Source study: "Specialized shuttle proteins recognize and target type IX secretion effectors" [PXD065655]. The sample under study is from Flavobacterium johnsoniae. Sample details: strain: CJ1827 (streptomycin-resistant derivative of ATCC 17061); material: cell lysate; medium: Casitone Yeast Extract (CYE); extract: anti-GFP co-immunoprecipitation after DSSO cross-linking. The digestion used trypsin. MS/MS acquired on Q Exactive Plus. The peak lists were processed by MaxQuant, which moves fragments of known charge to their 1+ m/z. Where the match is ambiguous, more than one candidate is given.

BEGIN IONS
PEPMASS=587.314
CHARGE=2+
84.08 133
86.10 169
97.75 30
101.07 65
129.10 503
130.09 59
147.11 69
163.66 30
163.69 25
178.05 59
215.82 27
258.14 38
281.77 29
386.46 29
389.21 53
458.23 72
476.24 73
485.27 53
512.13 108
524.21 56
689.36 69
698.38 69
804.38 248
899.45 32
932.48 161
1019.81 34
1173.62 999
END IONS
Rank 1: AGLKDNVSNQK, 99%
Matched intensity: 87%
Bonds covered: 7 of 10
Protein: D-alanyl-D-alanine dipeptidase (BKM63_22195, A0A1J7BLQ4)
Species: Flavobacterium johnsoniae
Observed mass: 1172.613 Da
Fragment assignments: y1 at 147.11; y3 at 389.21; y4 at 476.24; y6 at 689.36; y7 at 804.38; y8 at 932.48; b5 at 485.27; b7 at 698.38; b9 at 899.45; y1-H2O at 129.10; y1-NH3 at 130.09; y2-NH3 at 258.14; y8-NH3++ at 458.23; a2 at 101.07; precursor at 1173.62; imm. K-NH3 at 84.08; imm. L/I at 86.10